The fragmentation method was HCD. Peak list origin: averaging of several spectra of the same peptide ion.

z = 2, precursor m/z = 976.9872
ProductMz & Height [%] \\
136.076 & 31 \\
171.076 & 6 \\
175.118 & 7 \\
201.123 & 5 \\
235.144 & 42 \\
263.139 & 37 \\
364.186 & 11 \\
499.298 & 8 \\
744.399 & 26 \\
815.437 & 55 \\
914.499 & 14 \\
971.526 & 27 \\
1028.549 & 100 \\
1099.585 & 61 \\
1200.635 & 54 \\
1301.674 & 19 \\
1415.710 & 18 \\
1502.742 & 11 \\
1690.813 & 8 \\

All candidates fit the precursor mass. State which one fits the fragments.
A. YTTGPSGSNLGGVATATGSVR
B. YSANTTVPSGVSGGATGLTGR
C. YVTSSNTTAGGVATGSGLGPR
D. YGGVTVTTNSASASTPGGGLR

The peptide is YVTSSNTTAGGVATGSGLGPR (C). Count the b and y ions that match: 1 for A, 1 for B, 14 for C and 3 for D.

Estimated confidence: 99%
Labelled peaks:
136.076,Imm-Y
175.118,y1
201.123,internal VT
235.144,a2
263.139,b2
364.186,b3
499.298,y5
744.399,y8
815.437,y9
914.499,y10
971.526,y11
1028.549,y12
1099.585,y13
1200.635,y14
1301.674,y15
1415.710,y16
1502.742,y17